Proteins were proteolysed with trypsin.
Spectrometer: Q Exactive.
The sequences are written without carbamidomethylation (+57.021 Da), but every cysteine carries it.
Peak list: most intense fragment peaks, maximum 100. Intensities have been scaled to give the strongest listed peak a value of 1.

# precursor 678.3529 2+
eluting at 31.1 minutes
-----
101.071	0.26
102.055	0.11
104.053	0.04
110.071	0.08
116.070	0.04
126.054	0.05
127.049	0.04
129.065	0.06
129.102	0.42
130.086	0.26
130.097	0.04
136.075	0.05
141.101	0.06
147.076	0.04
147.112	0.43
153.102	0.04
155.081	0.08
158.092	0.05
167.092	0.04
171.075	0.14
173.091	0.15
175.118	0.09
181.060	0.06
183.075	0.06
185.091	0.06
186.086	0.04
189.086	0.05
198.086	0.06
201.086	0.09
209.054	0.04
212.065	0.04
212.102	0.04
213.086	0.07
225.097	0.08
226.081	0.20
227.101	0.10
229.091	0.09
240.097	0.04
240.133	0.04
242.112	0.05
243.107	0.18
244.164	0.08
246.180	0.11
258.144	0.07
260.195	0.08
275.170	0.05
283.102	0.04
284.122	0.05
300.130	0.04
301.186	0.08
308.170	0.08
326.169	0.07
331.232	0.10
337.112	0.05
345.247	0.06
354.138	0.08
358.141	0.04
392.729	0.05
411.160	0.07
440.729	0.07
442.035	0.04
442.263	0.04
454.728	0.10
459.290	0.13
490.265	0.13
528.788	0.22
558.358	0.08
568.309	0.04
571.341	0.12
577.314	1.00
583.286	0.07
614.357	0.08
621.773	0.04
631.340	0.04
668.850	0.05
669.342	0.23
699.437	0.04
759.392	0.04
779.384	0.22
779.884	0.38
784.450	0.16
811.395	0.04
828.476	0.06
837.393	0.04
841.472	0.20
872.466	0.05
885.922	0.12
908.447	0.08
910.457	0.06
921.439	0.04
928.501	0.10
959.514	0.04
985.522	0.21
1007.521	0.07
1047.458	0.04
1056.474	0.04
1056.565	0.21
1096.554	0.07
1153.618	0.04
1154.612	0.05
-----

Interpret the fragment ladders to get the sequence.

The precursor has m/z 678.3529 and charge 2+, which gives a neutral mass of 1354.691 Da.

y ladder, starting at 19.018 for water plus a proton, read from the C-terminus:
y1 147.112: +128.094 = K
y2 260.195: +113.083 = L/I
y3 331.232: +71.037 = A
y4 459.290: +128.058 = Q
y5 558.358: +99.068 = V
y7 784.450: +226.092 = perhaps E + P (order unknown)
y8 841.472: +57.022 = G
y9 928.501: +87.029 = S
y10 985.522: +57.021 = G
From the final y ion to the full peptide (MH+): 370.18 = a gap of unknown composition

Together the steps give [370.18]GSG[226.092]VQALK, with each open stretch written as its mass. Read L as L or I.

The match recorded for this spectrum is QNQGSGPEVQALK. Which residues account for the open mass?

370.18 = QNQ (calculated 370.160)
226.092 = PE (calculated 226.095)
Total: 1354.684 Da calculated, 1354.691 Da from the precursor.

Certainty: 0.90
Ions assigned:
* 147.11 = y1
* 129.10 = y1-H2O
* 101.07 = a1
* 130.09 = y1-NH3
* 669.34 = parent-H2O++
* 985.52 = y10
* 841.47 = y8
* 226.08 = b2-NH3
* 243.11 = b2
* 784.45 = y7
* 459.29 = y4
* 102.06 = immonium E
* 331.23 = y3
* 928.50 = y9
* 225.10 = b2-H2O
* 354.14 = b3-NH3
* 260.20 = y2
* 558.36 = y5
* 1096.55 = y11-NH3
* 411.16 = b4-NH3
* 326.17 = internal PEV
* 392.73 = y7++
* 284.12 = internal GPE
* 242.11 = internal SGP
* 442.26 = y4-NH3
* 300.13 = internal NQG